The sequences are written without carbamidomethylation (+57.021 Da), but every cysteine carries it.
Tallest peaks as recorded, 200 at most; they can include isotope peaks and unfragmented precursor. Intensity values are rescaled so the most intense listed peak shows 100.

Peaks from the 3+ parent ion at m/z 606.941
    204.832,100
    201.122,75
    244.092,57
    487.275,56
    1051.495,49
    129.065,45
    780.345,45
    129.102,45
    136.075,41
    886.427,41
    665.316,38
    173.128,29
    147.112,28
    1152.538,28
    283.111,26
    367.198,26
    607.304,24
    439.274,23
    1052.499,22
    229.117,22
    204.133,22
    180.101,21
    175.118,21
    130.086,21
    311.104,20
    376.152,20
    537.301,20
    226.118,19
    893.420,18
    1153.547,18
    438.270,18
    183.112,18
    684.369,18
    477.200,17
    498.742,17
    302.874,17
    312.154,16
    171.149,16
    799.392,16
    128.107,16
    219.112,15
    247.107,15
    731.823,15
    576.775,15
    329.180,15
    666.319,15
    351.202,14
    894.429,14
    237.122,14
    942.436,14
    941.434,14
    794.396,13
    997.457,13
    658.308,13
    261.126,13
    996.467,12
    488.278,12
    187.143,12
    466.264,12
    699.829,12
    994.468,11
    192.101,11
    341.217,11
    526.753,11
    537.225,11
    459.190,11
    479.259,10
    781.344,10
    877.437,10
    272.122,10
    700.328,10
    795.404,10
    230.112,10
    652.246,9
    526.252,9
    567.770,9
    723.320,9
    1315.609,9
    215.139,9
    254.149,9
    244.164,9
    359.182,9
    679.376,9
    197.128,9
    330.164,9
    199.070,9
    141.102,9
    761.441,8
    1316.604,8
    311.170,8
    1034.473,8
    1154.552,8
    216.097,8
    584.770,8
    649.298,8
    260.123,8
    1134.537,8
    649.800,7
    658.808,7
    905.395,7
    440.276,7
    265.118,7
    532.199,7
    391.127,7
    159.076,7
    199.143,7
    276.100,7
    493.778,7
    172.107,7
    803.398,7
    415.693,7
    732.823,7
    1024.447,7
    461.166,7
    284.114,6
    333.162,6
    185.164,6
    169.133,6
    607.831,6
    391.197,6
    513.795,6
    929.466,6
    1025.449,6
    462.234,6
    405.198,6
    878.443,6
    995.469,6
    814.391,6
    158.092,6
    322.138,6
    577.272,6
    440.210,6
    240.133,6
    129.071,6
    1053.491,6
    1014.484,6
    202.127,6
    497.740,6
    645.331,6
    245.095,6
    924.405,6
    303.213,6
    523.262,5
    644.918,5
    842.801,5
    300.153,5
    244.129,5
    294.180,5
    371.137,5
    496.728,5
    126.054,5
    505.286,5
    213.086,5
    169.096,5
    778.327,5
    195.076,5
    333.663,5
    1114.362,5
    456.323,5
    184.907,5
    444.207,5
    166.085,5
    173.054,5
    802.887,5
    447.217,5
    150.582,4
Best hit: GADIM[Oxidation]YTGTLDCW[Oxidation]RK - 75%
Fragment annotation: 147.112 (y1); 303.213 (y2); 505.286 (y3); 665.316 (y4); 333.162 (y4²⁺); 780.345 (y5); 893.420 (y6); 447.217 (y6²⁺); 994.468 (y7); 497.740 (y7²⁺); 1051.495 (y8); 526.252 (y8²⁺); 1152.538 (y9); 576.775 (y9²⁺); 1315.609 (y10); 658.308 (y10²⁺); 731.823 (y11²⁺); 129.065 (b2); 244.092 (b3); 129.102 (y1-H2O); 130.086 (y1-NH3); 487.275 (y3-H2O); 1034.473 (y8-NH3); 1134.537 (y9-H2O); 567.770 (y9-H2O²⁺); 649.298 (y10-H2O²⁺); 699.829 (y11-CH4SO²⁺); 440.210 (b5-CH4SO); 216.097 (a3); 260.123 (int. TGT); 300.153 (int. ADI); 312.154 (int. TLD-H2O); 322.138 (int. YTG); 330.164 (int. TLD); 376.152 (int. DIM[Oxidation]); 136.075 (Y immonium); 245.095 (b3 M+1); 333.663 (y4²⁺ M+1); 488.278 (y3-H2O M+1); 526.753 (y8²⁺ M+1); 577.272 (y9²⁺ M+1); 649.800 (y10-H2O²⁺ M+1); 658.808 (y10²⁺ M+1); 666.319 (y4 M+1); 700.328 (y11-CH4SO²⁺ M+1); 781.344 (y5 M+1); 894.429 (y6 M+1); 995.469 (y7 M+1); 1052.499 (y8 M+1); 1153.547 (y9 M+1); 1154.552 (y9 M+2); 1316.604 (y10 M+1)

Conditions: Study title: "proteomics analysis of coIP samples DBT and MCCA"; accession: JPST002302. Biological source: Mus musculus. Sample details: treatment: anti-DBT antibody pull-down. Cleaved with trypsin. Acquisition: HCD on Q Exactive.